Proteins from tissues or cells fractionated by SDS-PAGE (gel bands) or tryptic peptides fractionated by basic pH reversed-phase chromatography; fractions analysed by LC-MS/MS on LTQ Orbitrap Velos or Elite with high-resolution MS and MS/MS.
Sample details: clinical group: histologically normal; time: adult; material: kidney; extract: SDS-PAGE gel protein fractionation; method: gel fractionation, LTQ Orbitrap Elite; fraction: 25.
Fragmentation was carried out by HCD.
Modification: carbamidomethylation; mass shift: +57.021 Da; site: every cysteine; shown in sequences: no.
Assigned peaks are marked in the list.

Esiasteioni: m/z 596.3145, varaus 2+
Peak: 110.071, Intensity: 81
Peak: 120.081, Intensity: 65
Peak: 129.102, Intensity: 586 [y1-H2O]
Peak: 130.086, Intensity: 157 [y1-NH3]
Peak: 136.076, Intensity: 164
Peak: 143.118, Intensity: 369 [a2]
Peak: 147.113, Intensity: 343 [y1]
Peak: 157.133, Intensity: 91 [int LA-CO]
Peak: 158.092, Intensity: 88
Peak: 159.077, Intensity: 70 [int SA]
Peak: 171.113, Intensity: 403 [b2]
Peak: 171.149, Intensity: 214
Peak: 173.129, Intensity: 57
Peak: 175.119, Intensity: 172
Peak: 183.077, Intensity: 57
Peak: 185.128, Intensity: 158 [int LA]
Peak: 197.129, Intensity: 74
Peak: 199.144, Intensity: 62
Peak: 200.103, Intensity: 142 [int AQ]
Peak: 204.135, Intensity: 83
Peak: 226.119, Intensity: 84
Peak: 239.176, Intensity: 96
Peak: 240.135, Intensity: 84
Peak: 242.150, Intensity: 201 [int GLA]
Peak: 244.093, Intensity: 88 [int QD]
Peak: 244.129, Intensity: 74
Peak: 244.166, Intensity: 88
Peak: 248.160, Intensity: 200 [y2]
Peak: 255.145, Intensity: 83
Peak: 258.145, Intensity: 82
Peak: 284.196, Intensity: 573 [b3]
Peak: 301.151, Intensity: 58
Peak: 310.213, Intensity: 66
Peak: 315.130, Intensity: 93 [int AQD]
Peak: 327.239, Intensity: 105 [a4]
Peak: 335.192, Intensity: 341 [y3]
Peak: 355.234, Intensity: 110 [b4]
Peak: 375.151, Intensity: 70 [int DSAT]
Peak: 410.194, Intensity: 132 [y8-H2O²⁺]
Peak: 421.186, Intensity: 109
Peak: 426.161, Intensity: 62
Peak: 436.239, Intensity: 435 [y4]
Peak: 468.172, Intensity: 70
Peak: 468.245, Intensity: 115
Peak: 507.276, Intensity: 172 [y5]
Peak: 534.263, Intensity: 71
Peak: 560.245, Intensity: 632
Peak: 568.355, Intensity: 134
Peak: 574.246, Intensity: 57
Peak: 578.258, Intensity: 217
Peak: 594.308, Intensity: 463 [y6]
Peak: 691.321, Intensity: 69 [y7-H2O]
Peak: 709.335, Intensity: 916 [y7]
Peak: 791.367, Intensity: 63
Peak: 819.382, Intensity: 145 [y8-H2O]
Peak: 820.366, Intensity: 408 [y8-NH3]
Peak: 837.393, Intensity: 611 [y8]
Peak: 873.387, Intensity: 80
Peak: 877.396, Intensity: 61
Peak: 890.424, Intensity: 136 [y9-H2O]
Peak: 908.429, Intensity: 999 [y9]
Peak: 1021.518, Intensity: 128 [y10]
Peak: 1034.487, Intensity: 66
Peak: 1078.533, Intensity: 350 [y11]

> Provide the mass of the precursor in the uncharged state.
Applying (m/z − 1.00728) × 2 yields 1190.614 Da.

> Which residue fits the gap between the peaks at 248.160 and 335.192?
The spacing of 87.032 matches serine (S), whose residue mass is 87.032.

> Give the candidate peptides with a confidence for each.
LGLAQDSATSTK
Conf.: confident

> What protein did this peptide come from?
3-hydroxyisobutyrate dehydrogenase, mitochondrial (HIBADH, P31937), residues 286 to 297.